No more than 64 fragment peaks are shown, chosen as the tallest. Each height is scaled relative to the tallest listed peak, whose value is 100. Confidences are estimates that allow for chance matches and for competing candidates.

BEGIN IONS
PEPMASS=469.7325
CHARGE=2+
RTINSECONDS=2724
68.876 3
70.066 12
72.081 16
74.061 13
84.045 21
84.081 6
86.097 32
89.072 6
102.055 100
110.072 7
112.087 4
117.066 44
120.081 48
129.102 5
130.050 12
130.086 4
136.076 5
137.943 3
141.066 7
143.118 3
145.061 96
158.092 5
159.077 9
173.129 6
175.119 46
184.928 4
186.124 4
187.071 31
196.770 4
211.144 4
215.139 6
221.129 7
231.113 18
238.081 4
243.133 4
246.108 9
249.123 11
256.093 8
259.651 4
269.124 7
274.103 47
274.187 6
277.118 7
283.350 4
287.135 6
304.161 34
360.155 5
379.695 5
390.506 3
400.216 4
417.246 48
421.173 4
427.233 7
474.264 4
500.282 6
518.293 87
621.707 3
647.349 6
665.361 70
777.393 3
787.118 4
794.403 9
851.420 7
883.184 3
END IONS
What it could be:
1. SGEFTLER, almost certain
PTMs: none
Chemical formula: C40H63N11O15
Calculated mass: 937.4505 Da
Matched intensity: 83%
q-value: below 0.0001
From protein: Sarcosine dehydrogenase, mitochondrial (sardh, A0A8C4NZ72)
Organism: Dicentrarchus labrax
Precursor neutral mass: 937.450 Da
Fragment matches: 102.055: imm. E | 145.061: b2 | 518.293: y4 | 665.361: y5 | 417.246: y3 | 120.081: imm. F | 274.103: b3 | 175.119: y1 | 117.066: a2 | 304.161: y2 | 86.097: imm. L/I | 187.071: internal GE | 84.045: imm. E-H2O | 231.113: internal FT-H2O | 74.061: imm. T | 249.123: internal FT | 246.108: a3 | 159.077: internal GE-CO | 794.403: y6 | 256.093: b3-H2O | 221.129: internal FT-CO | 851.420: y7 | 277.118: internal EF | 287.135: y2-NH3 | 215.139: internal TL | 647.349: y5-H2O | 500.282: y4-H2O | 158.092: y1-NH3 | 400.216: y3-NH3 | 112.087: imm. R-NH3 | 243.133: internal LE | 259.651: y4++ | 421.173: b4

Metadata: The sample material stems from Dicentrarchus labrax. Conditions of this sample: material: liver; time: 85 days of feeding. Cleaved with trypsin. The instrument in this experiment was Q Exactive.